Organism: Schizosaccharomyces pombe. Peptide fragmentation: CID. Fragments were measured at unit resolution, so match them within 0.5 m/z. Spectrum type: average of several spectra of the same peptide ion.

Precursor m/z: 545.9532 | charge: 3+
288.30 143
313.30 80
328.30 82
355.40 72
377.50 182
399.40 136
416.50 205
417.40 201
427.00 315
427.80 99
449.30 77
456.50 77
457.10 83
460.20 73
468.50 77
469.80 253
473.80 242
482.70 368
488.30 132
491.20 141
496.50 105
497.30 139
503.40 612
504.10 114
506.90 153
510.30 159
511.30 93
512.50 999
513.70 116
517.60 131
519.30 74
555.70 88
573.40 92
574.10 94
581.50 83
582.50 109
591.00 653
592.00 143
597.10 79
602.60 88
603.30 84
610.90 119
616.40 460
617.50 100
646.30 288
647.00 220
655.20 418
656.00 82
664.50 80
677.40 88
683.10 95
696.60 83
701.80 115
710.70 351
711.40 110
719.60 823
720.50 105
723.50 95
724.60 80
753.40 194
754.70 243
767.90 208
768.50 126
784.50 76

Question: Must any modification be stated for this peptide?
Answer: No, none.

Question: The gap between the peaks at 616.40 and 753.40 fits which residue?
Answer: Between the peaks lies a gap of 137.00, matching histidine (H), for which the residue mass is 137.06.

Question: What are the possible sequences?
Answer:
1. TPEQAQEVHAEIRK | secure, 99%

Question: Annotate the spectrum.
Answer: 616.40 is y(5), 753.40 is y(6), 427.00 is y(7)²⁺, 591.00 is y(10)²⁺, 719.60 is y(12)²⁺, 767.90 is y(13)²⁺, 512.50 is y(13)³⁺, 784.50 is b(7), 610.90 is b(11)²⁺, 655.20 is b(6) or y(11)²⁺, 617.50 is y(5) 13C

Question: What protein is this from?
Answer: Triosephosphate isomerase (tpi1, P07669), residues 177 to 190.

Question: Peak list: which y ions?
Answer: y5, y6, y7, y10, y12 and y13.

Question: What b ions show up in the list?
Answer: b7 and b11.